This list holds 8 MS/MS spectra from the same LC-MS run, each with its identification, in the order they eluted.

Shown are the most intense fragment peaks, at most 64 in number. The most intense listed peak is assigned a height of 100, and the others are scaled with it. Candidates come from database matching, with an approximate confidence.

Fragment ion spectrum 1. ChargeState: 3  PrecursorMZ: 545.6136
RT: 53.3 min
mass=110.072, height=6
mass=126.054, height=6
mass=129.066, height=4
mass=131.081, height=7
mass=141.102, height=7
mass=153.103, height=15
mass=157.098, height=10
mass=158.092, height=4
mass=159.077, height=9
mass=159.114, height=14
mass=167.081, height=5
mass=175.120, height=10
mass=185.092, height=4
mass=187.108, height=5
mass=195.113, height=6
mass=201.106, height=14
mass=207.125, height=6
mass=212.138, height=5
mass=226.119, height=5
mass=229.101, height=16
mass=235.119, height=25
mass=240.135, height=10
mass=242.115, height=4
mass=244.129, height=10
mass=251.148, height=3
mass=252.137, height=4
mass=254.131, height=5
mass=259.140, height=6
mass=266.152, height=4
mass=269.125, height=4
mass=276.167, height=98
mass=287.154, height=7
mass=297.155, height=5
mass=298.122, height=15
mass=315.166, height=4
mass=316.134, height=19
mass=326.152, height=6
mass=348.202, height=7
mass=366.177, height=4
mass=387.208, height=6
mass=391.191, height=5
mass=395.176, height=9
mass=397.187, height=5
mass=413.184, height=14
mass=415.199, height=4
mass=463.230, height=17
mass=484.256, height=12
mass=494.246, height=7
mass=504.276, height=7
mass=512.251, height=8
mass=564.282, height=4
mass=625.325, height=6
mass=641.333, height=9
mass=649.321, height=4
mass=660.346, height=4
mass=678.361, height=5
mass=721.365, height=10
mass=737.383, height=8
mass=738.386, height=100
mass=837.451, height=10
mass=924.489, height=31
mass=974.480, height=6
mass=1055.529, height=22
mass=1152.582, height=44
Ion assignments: 110.072: Imm-H | 129.066: internal GA | 131.081: a2 | 157.098: internal VG | 158.092: y1-17 | 159.077: b2 | 159.114: internal SV-28 | 175.120: y1 | 187.108: internal SV | 195.113: internal PP | 201.106: internal PM-28 | 207.125: internal PH-28 | 226.119: internal GAP | 229.101: internal PM | 235.119: internal PH | 240.135: b3-18 | 244.129: y4-17^2 | 251.148: internal HL | 259.140: y2-17 | 266.152: internal APP | 276.167: y2 | 297.155: b4-18 | 298.122: internal PMS-18 | 315.166: b4 | 316.134: internal PMS | 326.152: internal PPM | 348.202: internal PHL | 366.177: internal HLD | 391.191: y3 | 397.187: internal APPM | 413.184: internal PPMS | 415.199: internal PMSV | 463.230: internal PHLD | 504.276: y4 | 512.251: internal PPMSV | 625.325: y11^2 | 641.333: y5 | 721.365: y6-17 | 738.386: y6 | 837.451: y7 | 924.489: y8 | 1055.529: y9 | 1152.582: y10
Suggested sequence: ASVGAPPMSVPHLDTR
Posterior probability: 99%
Not ruled out: none found
Precursor error: -3.5 ppm
Intensity explained: 82%
Source protein: Malate:quinone oxidoreductase (mqo, O69282)

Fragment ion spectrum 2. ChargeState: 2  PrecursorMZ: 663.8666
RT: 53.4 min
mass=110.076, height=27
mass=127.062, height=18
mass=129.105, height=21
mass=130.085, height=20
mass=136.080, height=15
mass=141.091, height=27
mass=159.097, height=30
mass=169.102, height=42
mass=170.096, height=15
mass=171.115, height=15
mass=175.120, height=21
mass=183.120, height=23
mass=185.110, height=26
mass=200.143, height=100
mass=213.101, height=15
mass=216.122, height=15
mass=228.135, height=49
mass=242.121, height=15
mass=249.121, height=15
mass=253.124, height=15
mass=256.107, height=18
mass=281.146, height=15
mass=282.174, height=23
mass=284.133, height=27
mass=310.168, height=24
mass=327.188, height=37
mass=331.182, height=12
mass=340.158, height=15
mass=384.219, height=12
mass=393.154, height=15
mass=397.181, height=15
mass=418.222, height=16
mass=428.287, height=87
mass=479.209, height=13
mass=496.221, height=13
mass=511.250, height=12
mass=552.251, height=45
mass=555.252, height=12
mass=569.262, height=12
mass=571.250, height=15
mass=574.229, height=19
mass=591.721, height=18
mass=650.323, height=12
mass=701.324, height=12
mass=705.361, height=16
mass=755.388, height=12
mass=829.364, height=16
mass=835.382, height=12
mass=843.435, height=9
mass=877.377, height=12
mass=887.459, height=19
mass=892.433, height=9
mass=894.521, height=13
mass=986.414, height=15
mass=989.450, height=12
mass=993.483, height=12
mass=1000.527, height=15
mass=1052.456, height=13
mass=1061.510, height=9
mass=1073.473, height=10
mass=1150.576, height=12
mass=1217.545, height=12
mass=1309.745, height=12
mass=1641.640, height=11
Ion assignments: 130.085: y1-17 | 200.143: a2 | 228.135: b2 | 428.287: y4 | 887.459: y9 | 1000.527: y10
Suggested sequence: NLVIGEDGTPAIK
Posterior probability: 90%
Not ruled out: none found
Precursor error: -0.3 ppm
Intensity explained: 23%
Source protein: Acyl-CoA synthetase (Cgl2296, Q8NNA8)

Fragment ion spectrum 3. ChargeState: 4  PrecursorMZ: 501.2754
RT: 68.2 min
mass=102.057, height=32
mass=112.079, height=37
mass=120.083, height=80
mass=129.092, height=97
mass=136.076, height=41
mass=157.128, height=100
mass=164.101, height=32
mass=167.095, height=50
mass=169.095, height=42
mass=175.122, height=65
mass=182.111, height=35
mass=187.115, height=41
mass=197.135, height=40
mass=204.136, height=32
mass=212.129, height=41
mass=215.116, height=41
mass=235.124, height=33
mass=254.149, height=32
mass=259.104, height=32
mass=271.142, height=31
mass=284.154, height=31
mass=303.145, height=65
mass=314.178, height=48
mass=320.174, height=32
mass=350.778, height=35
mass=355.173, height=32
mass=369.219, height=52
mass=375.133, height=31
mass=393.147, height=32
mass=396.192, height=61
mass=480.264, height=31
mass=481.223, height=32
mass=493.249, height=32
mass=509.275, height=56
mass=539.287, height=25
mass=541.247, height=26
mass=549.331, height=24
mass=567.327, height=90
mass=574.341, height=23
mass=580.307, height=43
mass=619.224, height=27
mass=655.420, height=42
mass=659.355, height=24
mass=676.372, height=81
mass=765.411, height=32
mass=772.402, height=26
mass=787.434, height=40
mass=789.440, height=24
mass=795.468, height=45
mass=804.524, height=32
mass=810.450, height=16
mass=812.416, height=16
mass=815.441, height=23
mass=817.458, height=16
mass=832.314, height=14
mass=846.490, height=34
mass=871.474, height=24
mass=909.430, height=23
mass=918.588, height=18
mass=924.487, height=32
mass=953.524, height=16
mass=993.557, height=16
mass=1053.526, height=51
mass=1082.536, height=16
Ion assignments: 120.083: Imm-F | 136.076: Imm-Y | 175.122: y1 | 303.145: b2-17 | 320.174: b2 | 369.219: y3 | 567.327: y5 | 659.355: b5-17 | 676.372: b5
Suggested sequence: YRKLDFEEIQIPTPPR
Posterior probability: 90%
Not ruled out: none found
Precursor error: +2.1 ppm
Intensity explained: 22%
Source protein: Energy-dependent translational throttle protein EttA (ettA, Q8NMW0)

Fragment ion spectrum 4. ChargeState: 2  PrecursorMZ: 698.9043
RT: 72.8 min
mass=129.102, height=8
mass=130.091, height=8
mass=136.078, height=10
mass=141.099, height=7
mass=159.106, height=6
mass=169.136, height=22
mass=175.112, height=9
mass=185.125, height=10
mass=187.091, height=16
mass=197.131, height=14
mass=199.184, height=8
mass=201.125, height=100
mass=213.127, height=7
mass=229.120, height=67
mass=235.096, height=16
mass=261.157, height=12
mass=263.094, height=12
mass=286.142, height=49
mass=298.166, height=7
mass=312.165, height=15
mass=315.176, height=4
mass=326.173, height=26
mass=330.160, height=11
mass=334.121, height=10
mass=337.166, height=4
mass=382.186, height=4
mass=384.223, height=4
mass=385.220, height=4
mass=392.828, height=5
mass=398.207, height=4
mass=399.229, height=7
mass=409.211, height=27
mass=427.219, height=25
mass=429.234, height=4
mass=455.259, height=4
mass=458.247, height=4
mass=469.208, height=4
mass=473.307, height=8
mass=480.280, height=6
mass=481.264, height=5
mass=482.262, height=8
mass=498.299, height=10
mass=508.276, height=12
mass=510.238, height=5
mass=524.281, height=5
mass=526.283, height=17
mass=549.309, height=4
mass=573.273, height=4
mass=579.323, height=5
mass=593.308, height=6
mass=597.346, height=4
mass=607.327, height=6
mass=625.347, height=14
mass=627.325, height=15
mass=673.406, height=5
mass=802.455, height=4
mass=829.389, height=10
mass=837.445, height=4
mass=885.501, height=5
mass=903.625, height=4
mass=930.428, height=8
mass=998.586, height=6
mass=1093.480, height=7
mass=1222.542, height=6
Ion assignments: 129.102: y1-18 | 201.125: a2 | 229.120: b2 | 261.157: y2 | 286.142: b3 | 326.173: internal PVE | 399.229: b4 | 427.219: internal PVET | 429.234: internal VETV | 473.307: y4 | 802.455: y7 | 998.586: y9
Suggested sequence: DIGLPVETVVINK
Posterior probability: 98%
Not ruled out: none found
Precursor error: -2.3 ppm
Intensity explained: 43%
Source protein: Fructose-1-phosphate kinase and related fructose-6-phosphate kinase (PfkB) (Cgl1935, Q8NP81)

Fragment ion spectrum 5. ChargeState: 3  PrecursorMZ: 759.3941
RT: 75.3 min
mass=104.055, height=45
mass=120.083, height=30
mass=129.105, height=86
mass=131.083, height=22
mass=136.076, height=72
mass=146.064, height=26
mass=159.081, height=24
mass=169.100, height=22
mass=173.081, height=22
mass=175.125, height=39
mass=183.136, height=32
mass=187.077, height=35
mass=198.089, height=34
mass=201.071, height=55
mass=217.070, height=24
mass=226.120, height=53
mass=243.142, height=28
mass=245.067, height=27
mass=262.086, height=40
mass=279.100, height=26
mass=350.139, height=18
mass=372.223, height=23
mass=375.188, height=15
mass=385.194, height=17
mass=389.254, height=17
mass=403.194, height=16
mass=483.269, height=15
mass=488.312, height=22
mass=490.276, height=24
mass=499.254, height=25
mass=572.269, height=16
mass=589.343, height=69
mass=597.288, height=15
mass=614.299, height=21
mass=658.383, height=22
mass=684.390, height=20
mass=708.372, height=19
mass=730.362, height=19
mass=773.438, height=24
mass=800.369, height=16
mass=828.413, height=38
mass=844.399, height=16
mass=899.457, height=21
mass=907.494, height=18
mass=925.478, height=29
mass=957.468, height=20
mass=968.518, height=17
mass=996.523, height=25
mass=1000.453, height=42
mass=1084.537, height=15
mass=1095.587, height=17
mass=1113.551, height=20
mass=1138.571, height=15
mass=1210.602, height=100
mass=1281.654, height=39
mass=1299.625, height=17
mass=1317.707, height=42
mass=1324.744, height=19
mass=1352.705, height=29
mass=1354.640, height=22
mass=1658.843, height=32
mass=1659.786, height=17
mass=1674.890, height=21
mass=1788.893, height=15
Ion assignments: 104.055: Imm-M | 120.083: Imm-F | 262.086: b2 | 490.276: y4 | 589.343: y5 | 1084.537: b10-17 | 1317.707: y12 | 1788.893: y16
Suggested sequence: M(+15.99)NILDKIDAASLRDDVPAFR
Posterior probability: 90%
Not ruled out: none found
Precursor error: -1.1 ppm
Intensity explained: 15%
Source protein: Large ribosomal subunit protein bL19 (rplS, Q8NNZ0)

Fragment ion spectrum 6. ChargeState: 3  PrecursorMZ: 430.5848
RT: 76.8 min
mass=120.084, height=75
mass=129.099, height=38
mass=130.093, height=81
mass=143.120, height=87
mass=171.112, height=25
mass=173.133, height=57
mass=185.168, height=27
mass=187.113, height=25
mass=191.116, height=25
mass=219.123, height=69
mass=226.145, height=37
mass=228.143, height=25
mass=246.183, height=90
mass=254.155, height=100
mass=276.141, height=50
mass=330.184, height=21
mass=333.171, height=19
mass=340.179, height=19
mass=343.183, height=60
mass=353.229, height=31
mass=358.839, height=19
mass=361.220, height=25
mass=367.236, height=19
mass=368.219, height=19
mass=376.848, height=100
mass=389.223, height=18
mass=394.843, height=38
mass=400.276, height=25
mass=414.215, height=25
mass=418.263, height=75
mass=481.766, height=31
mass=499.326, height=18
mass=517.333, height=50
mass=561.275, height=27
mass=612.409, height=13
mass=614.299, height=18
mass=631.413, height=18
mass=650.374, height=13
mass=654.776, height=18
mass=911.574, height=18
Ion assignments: 120.084: Imm-F | 191.116: a2 | 246.183: y2 | 276.141: b3 | 389.223: b4 | 418.263: y4 | 499.326: y5-18 | 517.333: y5 | 561.275: b6 | 612.409: y6-18
Suggested sequence: FAGIGDVIVATVK
Posterior probability: 90%
Not ruled out: none found
Precursor error: -5.0 ppm
Intensity explained: 28%
Source protein: Large ribosomal subunit protein uL14 (rplN, Q8NSZ4)

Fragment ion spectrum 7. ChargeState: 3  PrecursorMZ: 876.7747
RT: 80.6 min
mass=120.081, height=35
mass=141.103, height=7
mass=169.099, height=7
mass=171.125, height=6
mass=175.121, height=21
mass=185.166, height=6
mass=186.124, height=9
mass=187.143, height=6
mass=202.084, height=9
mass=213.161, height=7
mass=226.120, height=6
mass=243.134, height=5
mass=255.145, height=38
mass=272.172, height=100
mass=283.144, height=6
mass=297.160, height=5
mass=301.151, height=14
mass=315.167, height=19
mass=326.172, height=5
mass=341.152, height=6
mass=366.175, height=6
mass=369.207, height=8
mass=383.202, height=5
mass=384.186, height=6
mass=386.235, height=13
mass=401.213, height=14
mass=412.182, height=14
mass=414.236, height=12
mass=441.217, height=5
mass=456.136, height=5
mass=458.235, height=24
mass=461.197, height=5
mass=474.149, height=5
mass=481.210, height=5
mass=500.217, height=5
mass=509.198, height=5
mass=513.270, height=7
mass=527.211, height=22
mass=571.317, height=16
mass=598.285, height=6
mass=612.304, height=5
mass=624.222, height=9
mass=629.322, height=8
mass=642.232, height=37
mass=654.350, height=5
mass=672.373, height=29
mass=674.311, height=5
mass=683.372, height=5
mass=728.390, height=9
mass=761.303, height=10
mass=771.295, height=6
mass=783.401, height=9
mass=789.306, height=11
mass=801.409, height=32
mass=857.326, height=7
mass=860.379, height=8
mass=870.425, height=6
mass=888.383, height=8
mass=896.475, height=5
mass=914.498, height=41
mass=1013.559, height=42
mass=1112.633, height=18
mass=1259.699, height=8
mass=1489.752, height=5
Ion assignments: 120.081: Imm-F | 141.103: internal AP-28 | 169.099: internal AP | 175.121: y1 | 185.166: internal VL-28 | 202.084: internal SN | 213.161: internal VL | 226.120: internal GAP | 243.134: internal LE | 255.145: y2-17 | 272.172: y2 | 297.160: b3-18 | 301.151: internal SNV | 315.167: b3 | 383.202: y3-18 | 384.186: y3-17 | 401.213: y3 | 412.182: internal PAGGE | 414.236: b4 | 441.217: y4-17 | 458.235: y4 | 527.211: internal PAGGED | 571.317: y5 | 654.350: y6-18 | 672.373: y6 | 728.390: b8 | 783.401: y7-18 | 801.409: y7 | 896.475: b10 | 914.498: y8 | 1013.559: y9 | 1112.633: y10 | 1259.699: y11 | 1489.752: y13
Suggested sequence: LSNVVSGAPAGGEDDFVVLETIGEPR
Posterior probability: 99%
Not ruled out: none found
Precursor error: -2.1 ppm
Intensity explained: 72%
Source protein: Serine--tRNA ligase (serS, Q8NLP6)

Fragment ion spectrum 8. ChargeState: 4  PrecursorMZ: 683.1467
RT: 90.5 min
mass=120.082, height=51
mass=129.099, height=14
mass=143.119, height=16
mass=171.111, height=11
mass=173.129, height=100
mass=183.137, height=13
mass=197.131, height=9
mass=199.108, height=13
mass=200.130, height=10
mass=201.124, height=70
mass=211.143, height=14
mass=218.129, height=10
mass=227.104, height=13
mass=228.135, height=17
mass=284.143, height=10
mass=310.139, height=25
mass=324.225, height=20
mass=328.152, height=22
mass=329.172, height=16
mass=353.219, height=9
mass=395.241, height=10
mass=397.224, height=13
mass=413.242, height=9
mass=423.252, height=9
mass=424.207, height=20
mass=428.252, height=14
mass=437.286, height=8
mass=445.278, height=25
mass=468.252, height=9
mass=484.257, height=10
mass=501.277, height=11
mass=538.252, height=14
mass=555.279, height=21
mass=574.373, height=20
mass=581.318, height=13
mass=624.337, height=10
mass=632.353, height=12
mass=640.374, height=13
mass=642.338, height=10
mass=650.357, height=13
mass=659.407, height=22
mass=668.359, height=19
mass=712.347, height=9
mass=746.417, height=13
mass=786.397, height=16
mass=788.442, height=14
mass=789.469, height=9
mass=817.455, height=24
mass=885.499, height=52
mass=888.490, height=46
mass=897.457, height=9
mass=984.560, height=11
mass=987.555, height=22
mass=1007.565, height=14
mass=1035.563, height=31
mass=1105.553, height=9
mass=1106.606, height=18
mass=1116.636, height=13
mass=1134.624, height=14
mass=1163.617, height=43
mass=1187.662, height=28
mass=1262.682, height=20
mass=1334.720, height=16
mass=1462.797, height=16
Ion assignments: 120.082: Imm-F | 173.129: a2 | 201.124: b2 | 228.135: internal GLG | 324.225: internal PLL | 428.252: y4-17 | 437.286: b8^2 | 445.278: y4 | 555.279: internal PETIN | 659.407: y6 | 668.359: internal PETINL | 788.442: y7 | 885.499: y8 | 984.560: y9 | 1116.636: b11 | 1187.662: b12 | 1462.797: b15
Suggested sequence: TVVPLLLHGDAAFAGLGIVPETINLAK
Posterior probability: 90%
Not ruled out: none found
Precursor error: +1.8 ppm
Intensity explained: 41%
Source protein: 2-oxoglutarate dehydrogenase E1/E2 component (odhA, Q8NRC3)

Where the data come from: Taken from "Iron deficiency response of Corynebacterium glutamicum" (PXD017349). The analysed material came from Corynebacterium glutamicum ATCC 13032. The study examines how the soil bacterium Corynebacterium glutamicum adjusts its proteome to iron limitation during growth in glucose minimal medium. Wild-type cells were grown with regular (36 µM) or low (1 µM) iron in biological triplicates, with technical replicates, and harvested in late exponential phase. They were analysed by shotgun nanoLC-MS/MS and SWATH-MS quantification. Cells disrupted by bead beating; soluble proteins digested in solution with trypsin; ultrafiltered through a 10 kDa filter; nanoLC-MS/MS shotgun (DDA) and SWATH-MS on a TripleTOF 6600. The sample: strain: ATCC 13032; genotype: wild type; material: cells; medium: glucose minimal medium; time: late exponential phase; treatment: regular iron; dose: 36 µM iron. Enzyme: trypsin. The mass spectrometer used for acquisition was TripleTOF 6600.